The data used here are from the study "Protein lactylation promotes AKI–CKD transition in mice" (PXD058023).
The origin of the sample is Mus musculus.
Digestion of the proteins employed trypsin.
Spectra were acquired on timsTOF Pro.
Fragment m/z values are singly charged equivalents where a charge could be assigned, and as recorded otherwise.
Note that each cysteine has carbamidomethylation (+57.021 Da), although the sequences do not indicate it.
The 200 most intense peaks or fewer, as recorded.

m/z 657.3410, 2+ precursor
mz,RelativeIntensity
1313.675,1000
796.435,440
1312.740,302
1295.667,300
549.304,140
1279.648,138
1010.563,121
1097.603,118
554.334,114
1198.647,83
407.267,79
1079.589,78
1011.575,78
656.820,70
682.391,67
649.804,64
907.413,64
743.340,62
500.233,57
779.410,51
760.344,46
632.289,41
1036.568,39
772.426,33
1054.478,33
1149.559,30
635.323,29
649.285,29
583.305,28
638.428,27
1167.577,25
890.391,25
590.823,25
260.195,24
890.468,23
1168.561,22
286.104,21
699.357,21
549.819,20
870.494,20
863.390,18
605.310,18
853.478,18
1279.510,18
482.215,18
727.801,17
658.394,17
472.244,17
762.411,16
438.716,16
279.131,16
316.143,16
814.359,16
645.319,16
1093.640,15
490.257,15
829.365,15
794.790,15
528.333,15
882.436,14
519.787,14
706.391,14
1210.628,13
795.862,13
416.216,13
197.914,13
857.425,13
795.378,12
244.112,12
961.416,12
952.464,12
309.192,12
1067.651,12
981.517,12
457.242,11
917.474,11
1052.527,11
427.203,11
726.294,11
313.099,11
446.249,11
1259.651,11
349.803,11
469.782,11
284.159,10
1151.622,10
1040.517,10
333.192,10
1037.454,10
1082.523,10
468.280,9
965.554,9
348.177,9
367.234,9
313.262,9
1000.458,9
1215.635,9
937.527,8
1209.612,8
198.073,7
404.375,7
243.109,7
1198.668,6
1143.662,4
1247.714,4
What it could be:
1. DTSK[+86.0368]NQFFLK | very likely
Precursor error: +0.9 ppm; Intensity explained: 59%; Cleavages seen: 9 of 9; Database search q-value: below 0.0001; Observed mass: 1312.667 Da; Residues the ladder does not order: none
Peak identities: 260.195 (y2) | 286.104 (b3-H2O) | 333.192 (y5-NH3^2) | 407.267 (y3) | 416.216 (int SK[+86.0368]N) | 457.242 (int K[+86.0368]NQ) | 500.233 (b4-H2O) | 549.304 (y8^2) | 554.334 (y4) | 590.823 (y9-H2O^2) | 632.289 (b5) | 682.391 (y5) | 760.344 (b6) | 779.410 (y6-NH3) | 796.435 (y6) | 890.391 (b7-NH3) | 907.413 (b7) | 1010.563 (y7) | 1011.575 (y7 M+1) | 1037.454 (b8-NH3) | 1054.478 (b8) | 1079.589 (y8-H2O) | 1097.603 (y8) | 1149.559 (b9-H2O) | 1167.577 (b9) | 1198.647 (y9) | 1313.675 (precursor)